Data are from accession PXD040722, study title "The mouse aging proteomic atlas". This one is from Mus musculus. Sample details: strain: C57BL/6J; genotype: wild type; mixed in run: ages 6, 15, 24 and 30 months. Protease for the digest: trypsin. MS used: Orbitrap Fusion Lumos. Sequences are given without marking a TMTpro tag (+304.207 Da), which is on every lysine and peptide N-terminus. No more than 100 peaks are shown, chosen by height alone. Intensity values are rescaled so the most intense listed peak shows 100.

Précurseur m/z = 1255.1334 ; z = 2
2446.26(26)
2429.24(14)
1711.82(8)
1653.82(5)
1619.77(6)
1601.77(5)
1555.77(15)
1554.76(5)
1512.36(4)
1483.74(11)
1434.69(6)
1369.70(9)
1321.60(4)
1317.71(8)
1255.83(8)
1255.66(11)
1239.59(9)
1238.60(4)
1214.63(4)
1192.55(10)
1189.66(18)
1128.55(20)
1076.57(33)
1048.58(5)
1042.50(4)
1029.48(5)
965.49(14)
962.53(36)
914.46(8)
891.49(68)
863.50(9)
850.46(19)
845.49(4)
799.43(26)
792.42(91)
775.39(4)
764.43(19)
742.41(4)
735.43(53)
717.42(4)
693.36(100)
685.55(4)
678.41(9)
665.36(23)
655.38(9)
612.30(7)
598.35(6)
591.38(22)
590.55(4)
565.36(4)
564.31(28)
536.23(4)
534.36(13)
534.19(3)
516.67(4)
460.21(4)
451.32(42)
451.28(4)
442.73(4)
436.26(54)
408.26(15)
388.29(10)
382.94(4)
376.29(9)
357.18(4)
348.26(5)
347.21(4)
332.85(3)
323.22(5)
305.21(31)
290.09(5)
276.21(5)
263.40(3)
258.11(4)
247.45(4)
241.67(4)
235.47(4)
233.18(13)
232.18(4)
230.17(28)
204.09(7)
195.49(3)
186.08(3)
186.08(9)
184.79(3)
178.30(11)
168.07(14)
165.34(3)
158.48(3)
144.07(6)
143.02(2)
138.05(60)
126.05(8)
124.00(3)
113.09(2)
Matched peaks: 451.32 [y1 +K]; 598.35 [y2 +M[Oxidation]]; 655.38 [y3 +G]; 742.41 [y4 +S]; 799.43 [y5 +G]; 914.46 [y6 +D]; 1029.48 [y7 +D]; 1192.55 [y8 +Y]; 436.26 [b1 +M]; 564.31 [b2 +Q]; 693.36 [b3 +E]; 792.42 [b4 +V]; 891.49 [b5 +V]; 962.53 [b6 +A]; 1076.57 [b7 +N]; 1189.66 [b8 +L]; 1317.71 [b9 +Q]; 534.36 [y2-CH4SO]; 591.38 [y3-CH4SO]; 678.41 [y4-CH4SO]; 735.43 [y5-CH4SO]; 850.46 [y6-CH4SO]; 965.49 [y7-CH4SO]; 1128.55 [y8-CH4SO]; 1369.70 [y10-CH4SO]; 1483.74 [y11-CH4SO]; 775.39 [b4-NH3]; 408.26 [a1]; 665.36 [a3]; 764.43 [a4]; 863.50 [a5]; 1048.58 [a7]; 258.11 [QE internal]; 357.18 [QEV internal]; 305.21 [whole tag]
Peptide call: MQEVVANLQYDDGSGM[Oxidation]K - near certain
Theoretical neutral mass: 2508.2486 Da
Error: +1.5 ppm
Bond coverage: 16 of 16
Source protein: DNA damage-binding protein 1 (Ddb1, Q3U1J4)
Location: 1105-1121
Neutral mass: 2508.252 Da
Order not fixed by the main ion series: none